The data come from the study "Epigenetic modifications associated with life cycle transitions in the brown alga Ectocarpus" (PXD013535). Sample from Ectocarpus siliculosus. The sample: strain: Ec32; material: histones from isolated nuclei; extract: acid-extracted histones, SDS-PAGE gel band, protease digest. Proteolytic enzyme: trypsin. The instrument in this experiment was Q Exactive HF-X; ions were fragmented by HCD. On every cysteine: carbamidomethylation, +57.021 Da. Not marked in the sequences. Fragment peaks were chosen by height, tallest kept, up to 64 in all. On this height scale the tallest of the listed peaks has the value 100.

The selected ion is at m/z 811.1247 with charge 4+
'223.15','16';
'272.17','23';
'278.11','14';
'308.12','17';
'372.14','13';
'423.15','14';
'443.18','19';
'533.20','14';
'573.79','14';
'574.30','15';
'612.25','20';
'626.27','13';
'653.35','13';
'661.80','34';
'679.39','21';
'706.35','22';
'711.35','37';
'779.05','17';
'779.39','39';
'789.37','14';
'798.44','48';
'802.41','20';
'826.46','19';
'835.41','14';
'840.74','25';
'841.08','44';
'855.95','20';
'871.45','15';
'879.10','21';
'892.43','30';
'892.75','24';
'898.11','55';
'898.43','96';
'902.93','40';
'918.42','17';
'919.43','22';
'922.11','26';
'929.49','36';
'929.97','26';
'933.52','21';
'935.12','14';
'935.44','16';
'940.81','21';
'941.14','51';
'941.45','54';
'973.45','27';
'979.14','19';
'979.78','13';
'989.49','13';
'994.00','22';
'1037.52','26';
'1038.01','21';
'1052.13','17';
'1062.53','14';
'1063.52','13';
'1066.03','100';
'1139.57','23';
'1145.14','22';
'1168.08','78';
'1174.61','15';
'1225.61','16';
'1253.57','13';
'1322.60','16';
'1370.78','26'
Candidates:
  SGYNGAGDGQGFGSEFDYKNRTPLGTVYQR - 90%
Formula: C141H205N41O48
Share of listed intensity explained: 39%
Protein's organism: Ectocarpus siliculosus
Neutral mass: 3240.470 Da
Peak labels:
* 1066.03 = y18++
* 1168.08 = y20++
* 898.11 = y24+++
* 798.44 = y13++
* 841.08 = y22+++ isotope
* 779.39 = y20+++ isotope
* 929.49 = y15++
* 1037.52 = y17++
* 840.74 = y22+++
* 1139.57 = y19++
* 706.35 = y6-NH3+
* 994.00 = y16++
* 879.10 = y23+++
* 933.52 = y8+
* 855.95 = y14++
* 779.05 = y20+++
* 308.12 = b3+
* 533.20 = b6-NH3+
* 789.37 = y29++++